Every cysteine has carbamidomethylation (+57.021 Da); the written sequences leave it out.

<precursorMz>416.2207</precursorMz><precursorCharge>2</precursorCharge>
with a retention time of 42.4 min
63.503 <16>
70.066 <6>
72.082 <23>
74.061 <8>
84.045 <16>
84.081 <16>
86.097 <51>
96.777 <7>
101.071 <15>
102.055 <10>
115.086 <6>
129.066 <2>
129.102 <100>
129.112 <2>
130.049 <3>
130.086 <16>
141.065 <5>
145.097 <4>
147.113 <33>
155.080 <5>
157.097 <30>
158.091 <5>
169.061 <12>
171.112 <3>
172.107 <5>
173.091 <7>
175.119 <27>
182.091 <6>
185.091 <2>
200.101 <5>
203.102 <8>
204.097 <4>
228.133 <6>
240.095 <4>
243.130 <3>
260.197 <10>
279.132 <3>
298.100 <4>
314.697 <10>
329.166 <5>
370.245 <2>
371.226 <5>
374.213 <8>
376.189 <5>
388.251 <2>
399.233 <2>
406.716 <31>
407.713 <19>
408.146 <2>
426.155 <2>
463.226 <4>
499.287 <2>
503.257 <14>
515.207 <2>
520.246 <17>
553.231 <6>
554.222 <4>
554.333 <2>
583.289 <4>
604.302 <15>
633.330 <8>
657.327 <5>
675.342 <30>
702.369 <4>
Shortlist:
#1 GVATEQAR	near certain, 98%
Mods: none; Formula: C33H58N12O13; Calculated mass: 830.4246 Da; Precursor error: +2.7 ppm; Matched intensity: 53%; Bonds covered: 5 of 7; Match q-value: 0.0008; Measured neutral mass: 830.427 Da
Assigned peaks:
63.503 <16> "?"
70.066 <6> "?"
72.082 <23> "V immonium"
74.061 <8> "T immonium"
84.045 <16> "E-H2O immonium"
84.081 <16> "?"
86.097 <51> "?"
96.777 <7> "?"
101.071 <15> "Q immonium"
102.055 <10> "E immonium"
115.086 <6> "?"
129.066 <2> "?"
129.102 <100> "a(2)+"
129.112 <2> "R immonium"
130.049 <3> "?"
130.086 <16> "?"
141.065 <5> "?"
145.097 <4> "int. AT-CO"
147.113 <33> "?"
155.080 <5> "int. AT-H2O"
157.097 <30> "b(2)+"
158.091 <5> "y(1)-NH3+"
169.061 <12> "?"
171.112 <3> "int. VA"
172.107 <5> "int. QA-CO"
173.091 <7> "int. AT"
175.119 <27> "y(1)+"
182.091 <6> "?"
185.091 <2> "?"
200.101 <5> "int. QA"
203.102 <8> "?"
204.097 <4> "?"
228.133 <6> "b(3)+"
240.095 <4> "?"
243.130 <3> "y(4)-H2O++"
260.197 <10> "?"
279.132 <3> "?"
298.100 <4> "?"
314.697 <10> "?"
329.166 <5> "y(6)-H2O++"
370.245 <2> "?"
371.226 <5> "?"
374.213 <8> "y(3)+"
376.189 <5> "?"
388.251 <2> "?"
399.233 <2> "?"
406.716 <31> "?"
407.713 <19> "precursor-NH3++"
408.146 <2> "?"
426.155 <2> "?"
463.226 <4> "?"
499.287 <2> "?"
503.257 <14> "y(4)+"
515.207 <2> "?"
520.246 <17> "?"
553.231 <6> "?"
554.222 <4> "?"
554.333 <2> "?"
583.289 <4> "?"
604.302 <15> "y(5)+"
633.330 <8> "?"
657.327 <5> "b(7)+"
675.342 <30> "y(6)+"
702.369 <4> "?"

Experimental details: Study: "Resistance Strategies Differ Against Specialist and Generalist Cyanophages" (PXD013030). Recorded for this sample: organism: Synechococcus; treatment: cyanophage infection. Protease: trypsin. Peptides were fragmented with HCD and the spectra were recorded on Q Exactive.